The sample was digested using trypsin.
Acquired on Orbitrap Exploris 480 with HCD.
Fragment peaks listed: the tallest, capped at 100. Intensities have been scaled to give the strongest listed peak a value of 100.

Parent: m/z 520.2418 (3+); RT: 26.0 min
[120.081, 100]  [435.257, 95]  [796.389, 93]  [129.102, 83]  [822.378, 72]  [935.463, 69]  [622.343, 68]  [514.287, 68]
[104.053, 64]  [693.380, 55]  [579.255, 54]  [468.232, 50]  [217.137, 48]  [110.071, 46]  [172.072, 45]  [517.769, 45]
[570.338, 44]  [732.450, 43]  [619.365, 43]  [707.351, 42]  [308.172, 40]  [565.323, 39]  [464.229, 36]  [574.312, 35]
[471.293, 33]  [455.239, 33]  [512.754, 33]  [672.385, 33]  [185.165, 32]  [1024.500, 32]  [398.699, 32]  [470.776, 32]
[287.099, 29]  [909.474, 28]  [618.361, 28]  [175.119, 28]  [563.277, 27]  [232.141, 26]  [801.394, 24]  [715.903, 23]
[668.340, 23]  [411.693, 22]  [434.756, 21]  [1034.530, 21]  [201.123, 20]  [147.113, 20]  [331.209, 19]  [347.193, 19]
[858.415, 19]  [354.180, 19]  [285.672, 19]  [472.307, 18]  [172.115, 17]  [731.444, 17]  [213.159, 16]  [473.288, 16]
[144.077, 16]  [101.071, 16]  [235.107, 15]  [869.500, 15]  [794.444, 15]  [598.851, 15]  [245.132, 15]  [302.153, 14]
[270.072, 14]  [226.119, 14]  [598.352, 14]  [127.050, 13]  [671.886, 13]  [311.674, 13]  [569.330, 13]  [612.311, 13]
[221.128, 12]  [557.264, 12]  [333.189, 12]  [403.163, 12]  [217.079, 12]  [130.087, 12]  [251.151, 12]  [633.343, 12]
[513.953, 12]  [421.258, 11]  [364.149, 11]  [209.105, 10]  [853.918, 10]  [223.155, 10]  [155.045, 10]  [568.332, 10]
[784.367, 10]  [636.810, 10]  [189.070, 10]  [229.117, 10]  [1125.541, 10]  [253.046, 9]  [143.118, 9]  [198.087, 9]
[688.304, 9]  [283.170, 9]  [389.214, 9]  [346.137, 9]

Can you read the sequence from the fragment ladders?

Precursor m/z = 520.2418, charge = 3+, neutral mass = 1557.704 Da.

y series (read from the C-terminus; start 19.018, water plus a proton):
y1 175.119: +156.101 = R
y2 232.141: +57.022 = G
y3 331.209: +99.068 = V
y5 565.323: +234.114 = a gap (could be A + Y, or F + S, or H + P, in either order)
y6 622.343: +57.020 = G
y7 693.380: +71.037 = A
y8 796.389: +103.009 = C
y9 909.474: +113.085 = L/I
y10 1024.500: +115.026 = D
y11 1125.541: +101.041 = T
Spacing between the final y ion and MH+: 433.17 = a gap of unknown composition

b ladder as read from the N-terminus, with a proton (1.007) as the base:
b2 172.072: +171.065 = a gap (could be G + N, in either order)
b3 287.099: +115.027 = D

b 287.099 plus y 1125.541 differs from the neutral mass plus two protons by 147.08 = F

Together the steps give [171.065 Da]DFTDLCAG[234.114 Da]VGR, with each open stretch written as its mass. L is written for L/I.

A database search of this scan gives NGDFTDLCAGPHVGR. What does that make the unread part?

NG weighs 171.064, for the gap of 171.065.
PH weighs 234.112, for the gap of 234.114.
Calculated mass 1557.699 Da; observed 1557.704 Da.

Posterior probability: 0.99
Fragment assignments: 110.07 is imm H, 120.08 is imm F, 144.08 is a2, 155.05 is b2-NH3, 172.07 is b2, 175.12 is y1, 226.12 is internal-AGP, 232.14 is y2, 270.07 is b3-NH3, 287.10 is b3, 311.67 is y6 2+, 331.21 is y3, 346.14 is internal-DFT-H2O, 347.19 is y7 2+, 364.15 is internal-DFT, 398.70 is y8 2+, 403.16 is internal-DLCA, 455.24 is y9 2+, 512.75 is y10 2+, 563.28 is y11 2+, 565.32 is y5, 622.34 is y6, 636.81 is y12 2+, 693.38 is y7, 796.39 is y8, 909.47 is y9, 1024.50 is y10, 1125.54 is y11
Probable co-eluting peptide: MIKGEGQGMLVLDKDMSAR, 4+, precursor 520.52. Ions: 245.13 is b2, 333.19 is y3, 464.23 is y4, 579.26 is y5, 707.35 is y6, 801.39 is b8, 822.38 is y7, 935.46 is y8, 1034.53 is y9